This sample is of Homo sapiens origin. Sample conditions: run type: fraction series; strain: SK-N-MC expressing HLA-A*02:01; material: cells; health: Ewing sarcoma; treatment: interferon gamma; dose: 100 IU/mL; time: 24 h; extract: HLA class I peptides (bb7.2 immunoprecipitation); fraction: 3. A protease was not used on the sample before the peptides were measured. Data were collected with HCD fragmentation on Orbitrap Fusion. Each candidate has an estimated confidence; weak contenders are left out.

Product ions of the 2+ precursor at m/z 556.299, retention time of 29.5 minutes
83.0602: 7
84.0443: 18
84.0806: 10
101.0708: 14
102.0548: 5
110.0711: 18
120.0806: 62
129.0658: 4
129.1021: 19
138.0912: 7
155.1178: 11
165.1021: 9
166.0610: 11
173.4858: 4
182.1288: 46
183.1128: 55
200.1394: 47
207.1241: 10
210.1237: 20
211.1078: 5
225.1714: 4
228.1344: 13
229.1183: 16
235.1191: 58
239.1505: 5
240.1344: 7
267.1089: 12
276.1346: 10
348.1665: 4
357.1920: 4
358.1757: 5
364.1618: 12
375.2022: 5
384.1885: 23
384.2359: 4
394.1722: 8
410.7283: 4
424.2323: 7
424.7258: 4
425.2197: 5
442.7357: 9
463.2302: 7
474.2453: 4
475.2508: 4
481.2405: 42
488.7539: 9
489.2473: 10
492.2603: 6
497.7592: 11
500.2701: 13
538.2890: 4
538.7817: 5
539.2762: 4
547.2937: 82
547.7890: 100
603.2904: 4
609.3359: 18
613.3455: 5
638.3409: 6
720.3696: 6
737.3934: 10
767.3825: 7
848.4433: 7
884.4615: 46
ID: QVFQKPHEV, 0.99
Formula: C51H78N14O14; Protein's organism: Homo sapiens; Order not fixed by the main ion series: Q1-V2, H7-E8
Peak labels: 547.7890 is precursor-NH3 2+, 547.2937 is precursor-H2O 2+, 120.0806 is immonium F, 235.1191 is PH internal, 200.1394 is a2, 884.4615 is y7, 481.2405 is y4, 384.1885 is y3, 210.1237 is b2-H2O, 84.0443 is immonium E-H2O, 609.3359 is y5, 110.0711 is immonium H, 229.1183 is y2-H2O, 101.0708 is a1, 228.1344 is b2, 364.1618 is PHE internal, 267.1089 is HE internal, 497.7592 is b8 2+, 489.2473 is b8-NH3 2+, 84.0806 is immonium K-NH3, 207.1241 is PH-CO internal, 737.3934 is y6, 276.1346 is FQ internal, 488.7539 is b8-H2O 2+, 442.7357 is y7 2+, 463.2302 is y4-H2O, 424.2323 is b7-H2O 2+, 848.4433 is b7-NH3, 492.2603 is KPHE internal, 720.3696 is y6-NH3, 358.1757 is b3-NH3, 211.1078 is b2-NH3, 375.2022 is b3, 613.3455 is b5-H2O, 102.0548 is immonium E, 357.1920 is b3-H2O, 424.7258 is b7-NH3 2+